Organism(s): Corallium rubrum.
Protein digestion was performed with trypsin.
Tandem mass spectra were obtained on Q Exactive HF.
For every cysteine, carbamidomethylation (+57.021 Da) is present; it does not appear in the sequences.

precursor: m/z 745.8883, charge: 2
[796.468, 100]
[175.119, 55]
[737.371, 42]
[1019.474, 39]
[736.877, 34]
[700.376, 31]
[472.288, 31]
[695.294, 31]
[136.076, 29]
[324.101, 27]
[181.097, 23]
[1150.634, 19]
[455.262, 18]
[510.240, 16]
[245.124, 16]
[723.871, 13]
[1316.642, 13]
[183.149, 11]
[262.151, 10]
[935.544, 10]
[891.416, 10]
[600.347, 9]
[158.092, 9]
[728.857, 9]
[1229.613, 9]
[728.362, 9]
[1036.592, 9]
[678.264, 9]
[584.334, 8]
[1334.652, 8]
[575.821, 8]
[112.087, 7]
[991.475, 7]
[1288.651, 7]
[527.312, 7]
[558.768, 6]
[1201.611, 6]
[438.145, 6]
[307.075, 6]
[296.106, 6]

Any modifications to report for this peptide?
Nope.

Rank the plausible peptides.
  YCNTRPVQPISR (probable)

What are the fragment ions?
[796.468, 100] y7
[175.119, 55] y1
[737.371, 42] precursor-NH3^2
[1019.474, 39] b8
[736.877, 34] precursor-H2O^2
[700.376, 31] unassigned
[472.288, 31] y4
[695.294, 31] b5
[136.076, 29] imm. Y
[324.101, 27] b2
[181.097, 23] unassigned
[1150.634, 19] y10-NH3
[455.262, 18] y4-NH3
[510.240, 16] b8^2
[245.124, 16] y2-NH3
[723.871, 13] unassigned
[1316.642, 13] b11
[183.149, 11] unassigned
[262.151, 10] y2
[935.544, 10] y8-NH3
[891.416, 10] b7
[600.347, 9] y5
[158.092, 9] y1-NH3
[728.857, 9] unassigned
[1229.613, 9] b10
[728.362, 9] unassigned
[1036.592, 9] y9-NH3
[678.264, 9] b5-NH3
[584.334, 8] y10^2
[1334.652, 8] unassigned
[575.821, 8] y10-NH3^2
[112.087, 7] imm. R-NH3
[991.475, 7] a8
[1288.651, 7] a11
[527.312, 7] y9^2
[558.768, 6] b9^2
[1201.611, 6] a10
[438.145, 6] b3
[307.075, 6] unassigned
[296.106, 6] a2